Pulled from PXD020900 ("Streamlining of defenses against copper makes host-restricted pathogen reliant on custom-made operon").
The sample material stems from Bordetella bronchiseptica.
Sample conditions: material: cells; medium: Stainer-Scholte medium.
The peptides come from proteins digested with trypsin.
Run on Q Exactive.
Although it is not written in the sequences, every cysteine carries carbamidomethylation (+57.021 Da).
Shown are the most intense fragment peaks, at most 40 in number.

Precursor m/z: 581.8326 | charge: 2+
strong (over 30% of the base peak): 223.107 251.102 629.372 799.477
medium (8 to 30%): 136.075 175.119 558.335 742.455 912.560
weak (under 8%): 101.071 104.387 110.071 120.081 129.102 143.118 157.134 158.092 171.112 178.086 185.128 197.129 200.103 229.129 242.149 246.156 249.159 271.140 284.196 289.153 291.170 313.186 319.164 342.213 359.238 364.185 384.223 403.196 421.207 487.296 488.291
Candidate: SYIGLAAQLAR
ID confidence: almost certain
Calculated monoisotopic mass: 1161.6506 Da | Precursor mass error: +0.0 ppm | Backbone bonds with an ion: 9 of 10 | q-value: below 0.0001 | Protein: Adenylosuccinate lyase (purB, A0ABR4RCY5) | Stretches of unproven order: S1-Y2
Ion assignments: Imm-Q = 101.071 | Imm-Y = 136.075 | internal IG-CO = 143.118 | internal LA-CO = 157.134 | y1-NH3 = 158.092 | internal IG = 171.112 | y1 = 175.119 | internal LA = 185.128 | internal AQ = 200.103 | a2 = 223.107 | y2-NH3 = 229.129 | internal QL = 242.149 | y2 = 246.156 | b2 = 251.102 | internal AAQ = 271.140 | internal IGL = 284.196 | internal AQL = 313.186 | y3-NH3 = 342.213 | y3 = 359.238 | b3 = 364.185 | internal LAAQ = 384.223 | b4-H2O = 403.196 | b4 = 421.207 | y4 = 487.296 | y5 = 558.335 | y6 = 629.372 | y7 = 742.455 | y8 = 799.477 | y9 = 912.560